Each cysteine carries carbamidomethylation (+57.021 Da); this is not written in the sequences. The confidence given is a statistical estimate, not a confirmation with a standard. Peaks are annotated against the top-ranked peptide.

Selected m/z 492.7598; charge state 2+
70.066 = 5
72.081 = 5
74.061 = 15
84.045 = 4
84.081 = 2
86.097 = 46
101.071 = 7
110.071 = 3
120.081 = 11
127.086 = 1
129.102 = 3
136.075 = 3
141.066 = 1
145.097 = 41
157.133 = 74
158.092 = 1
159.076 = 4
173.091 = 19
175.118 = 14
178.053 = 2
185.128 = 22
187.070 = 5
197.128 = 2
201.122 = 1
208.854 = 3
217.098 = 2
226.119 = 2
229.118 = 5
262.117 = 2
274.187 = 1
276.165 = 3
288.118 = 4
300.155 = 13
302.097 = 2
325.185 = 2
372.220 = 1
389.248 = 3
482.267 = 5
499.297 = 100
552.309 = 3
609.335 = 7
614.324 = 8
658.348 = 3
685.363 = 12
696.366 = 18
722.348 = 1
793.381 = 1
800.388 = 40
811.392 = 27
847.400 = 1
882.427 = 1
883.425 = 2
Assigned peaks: 175.118 y(1); 274.187 y(2); 499.297 y(4); 614.324 y(5); 685.363 y(6); 800.388 y(7); 185.128 b(2); 300.155 b(3); 158.092 y(1)-17; 482.267 y(4)-17; 157.133 a(2); 159.076 internal DA-28; 187.070 internal DA; 201.122 internal LD-28; 226.119 internal PQ; 229.118 internal LD; 302.097 internal DAD; 325.185 internal PQV; 70.066 immonium P; 72.081 immonium V; 84.045 immonium Q-17; 86.097 immonium L/I; 101.071 immonium Q
Top hit: ALDADPQVR
Confidence in the match: 99%
Competing matches: none found
Elemental formula: C41H69N13O15
Theoretical neutral mass: 983.5036 Da
Explained intensity: 67%
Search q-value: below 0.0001
Species: Amycolatopsis mediterranei
Precursor neutral mass: 983.505 Da
Stretches of unproven order: A1-L2, P6-Q7
Further peaks fit a co-eluting peptide: TADSGYLTR (2+), giving 173.091 b(2); 276.165 y(2); 288.118 b(3); 389.248 y(3); 552.309 y(4); 609.335 y(5); 696.366 y(6); 811.392 y(7); 882.427 y(8)

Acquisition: Material from Amycolatopsis mediterranei S699 was analysed. Sample details: material: cells. The peptides come from proteins digested with trypsin. Which instrument? Q Exactive.